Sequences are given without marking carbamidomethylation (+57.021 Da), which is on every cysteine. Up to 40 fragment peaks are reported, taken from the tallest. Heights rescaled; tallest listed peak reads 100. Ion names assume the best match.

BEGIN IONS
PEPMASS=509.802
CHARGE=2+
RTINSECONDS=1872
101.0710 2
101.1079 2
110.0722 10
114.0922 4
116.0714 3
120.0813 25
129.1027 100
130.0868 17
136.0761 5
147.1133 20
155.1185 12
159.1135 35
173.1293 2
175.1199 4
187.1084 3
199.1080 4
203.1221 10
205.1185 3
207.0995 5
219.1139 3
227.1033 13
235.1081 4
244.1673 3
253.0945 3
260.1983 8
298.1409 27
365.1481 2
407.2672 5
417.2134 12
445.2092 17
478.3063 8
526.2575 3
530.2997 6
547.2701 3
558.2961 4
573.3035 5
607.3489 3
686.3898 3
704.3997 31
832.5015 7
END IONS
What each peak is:
- y1, 147.1133
- y2, 260.1983
- y3, 407.2672
- y4, 478.3063
- y5, 607.3489
- y6, 704.3997
- y7, 832.5015
- b2, 187.1084
- y1-H2O, 129.1027
- y1-NH3, 130.0868
- y6-H2O, 686.3898
- a2, 159.1135
- int. PEA, 298.1409
- int. PEAF, 445.2092
- int. PEAFL, 558.2961
- Imm-K, 101.1079
- Imm-F, 120.0813
Ranking:
#1 SVKPEAFLK, 0.99
Mods: none
Theoretical neutral mass: 1017.5859 Da
Explained intensity: 72%
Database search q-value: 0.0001
Protein match: 4Fe-4S ferredoxin-type domain-containing protein (HMPREF9195_02062, A0AA87TFS3)
Residues: 425-433
Order taken from the database: S1-V2

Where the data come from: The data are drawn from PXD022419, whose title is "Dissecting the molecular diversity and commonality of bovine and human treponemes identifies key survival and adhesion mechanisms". Recorded for this sample: material: cell pellet. The proteins were cleaved with trypsin. Analysis was carried out on Q Exactive.